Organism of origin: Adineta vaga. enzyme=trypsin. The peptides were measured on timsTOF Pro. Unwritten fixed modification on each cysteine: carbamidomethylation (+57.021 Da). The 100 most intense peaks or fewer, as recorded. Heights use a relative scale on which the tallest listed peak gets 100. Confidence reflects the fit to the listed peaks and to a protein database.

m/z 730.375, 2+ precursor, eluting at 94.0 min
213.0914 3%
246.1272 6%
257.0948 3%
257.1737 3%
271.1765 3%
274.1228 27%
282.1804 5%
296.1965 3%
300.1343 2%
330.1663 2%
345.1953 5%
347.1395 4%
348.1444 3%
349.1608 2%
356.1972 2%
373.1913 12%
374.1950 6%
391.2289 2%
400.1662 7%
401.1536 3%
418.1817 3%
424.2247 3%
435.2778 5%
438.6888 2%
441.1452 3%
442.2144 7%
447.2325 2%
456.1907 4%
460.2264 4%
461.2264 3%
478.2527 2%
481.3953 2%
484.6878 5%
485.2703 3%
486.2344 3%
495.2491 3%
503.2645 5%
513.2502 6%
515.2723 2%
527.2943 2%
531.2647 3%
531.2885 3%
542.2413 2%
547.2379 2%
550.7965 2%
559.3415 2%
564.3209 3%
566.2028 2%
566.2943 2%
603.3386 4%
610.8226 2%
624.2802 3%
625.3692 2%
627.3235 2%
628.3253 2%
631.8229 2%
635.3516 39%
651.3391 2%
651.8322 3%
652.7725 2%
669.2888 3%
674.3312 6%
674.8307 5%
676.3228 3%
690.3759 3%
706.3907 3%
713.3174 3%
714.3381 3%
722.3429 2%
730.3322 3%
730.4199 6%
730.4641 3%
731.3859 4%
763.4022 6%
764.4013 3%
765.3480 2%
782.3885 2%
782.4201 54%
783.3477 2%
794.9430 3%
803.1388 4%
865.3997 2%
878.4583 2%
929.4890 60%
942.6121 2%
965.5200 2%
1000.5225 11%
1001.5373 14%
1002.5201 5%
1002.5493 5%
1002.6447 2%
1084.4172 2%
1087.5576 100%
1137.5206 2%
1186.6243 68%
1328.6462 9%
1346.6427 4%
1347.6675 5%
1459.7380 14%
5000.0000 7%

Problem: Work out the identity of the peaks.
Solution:
246.1272	a(2)
271.1765	y(2)-NH3
274.1228	b(2)
345.1953	a(3)
347.1395	internal CVS
373.1913	b(3)
374.1950	b(3) 13C
435.2778	y(3)
442.2144	b(4)-H2O
460.2264	b(4)
503.2645	a(5)
513.2502	b(5)-H2O
531.2647	b(5)
564.3209	y(4)
635.3516	y(5)
782.4201	y(6)
929.4890	y(7)
1000.5225	y(8)
1087.5576	y(9)
1186.6243	y(10)
1328.6462	y(11)-H2O
1346.6427	y(11)
1459.7380	prec

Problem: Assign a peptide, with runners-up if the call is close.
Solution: ICVSAFFAEFIR
Estimated confidence: 99%
Other contenders: none

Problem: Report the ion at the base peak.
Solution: That peak, m/z 1087.5576, is y(9): the last 9 residues (SAFFAEFIR), charge 1+.

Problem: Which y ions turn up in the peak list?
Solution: y3, y4, y5, y6, y7, y8, y9, y10 and y11.